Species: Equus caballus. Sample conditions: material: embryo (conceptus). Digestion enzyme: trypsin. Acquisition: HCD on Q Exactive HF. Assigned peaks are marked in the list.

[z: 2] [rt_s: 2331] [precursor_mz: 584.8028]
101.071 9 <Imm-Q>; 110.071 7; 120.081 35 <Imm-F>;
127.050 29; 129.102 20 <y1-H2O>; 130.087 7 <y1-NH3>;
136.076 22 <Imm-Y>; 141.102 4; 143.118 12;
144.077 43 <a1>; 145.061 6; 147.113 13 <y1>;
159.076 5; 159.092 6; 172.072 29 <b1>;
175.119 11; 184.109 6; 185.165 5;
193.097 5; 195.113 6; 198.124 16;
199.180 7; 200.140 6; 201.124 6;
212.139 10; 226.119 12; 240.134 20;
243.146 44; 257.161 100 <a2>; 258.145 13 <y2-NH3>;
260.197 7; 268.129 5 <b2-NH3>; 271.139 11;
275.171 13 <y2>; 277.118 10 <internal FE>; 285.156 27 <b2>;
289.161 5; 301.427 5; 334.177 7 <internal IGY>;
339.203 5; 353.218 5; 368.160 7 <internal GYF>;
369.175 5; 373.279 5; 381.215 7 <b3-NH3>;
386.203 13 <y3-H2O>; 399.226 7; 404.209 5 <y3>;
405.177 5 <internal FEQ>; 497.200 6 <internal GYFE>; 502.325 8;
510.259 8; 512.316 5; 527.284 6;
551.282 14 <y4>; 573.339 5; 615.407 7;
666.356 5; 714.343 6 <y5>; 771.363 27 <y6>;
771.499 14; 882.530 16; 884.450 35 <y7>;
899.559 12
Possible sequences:
1) (cam)-NIIGYFEQK | 85%
Modified residues: carbamidomethylation on the N-terminus | Monoisotopic mass: 1167.5924 Da | Bond coverage: 8 of 8 | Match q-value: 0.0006 | Protein: Endoplasmic reticulum resident protein 44 (ERP44, A0A9L0SY49) | Protein positions: 171-179 | Taxon: Equus caballus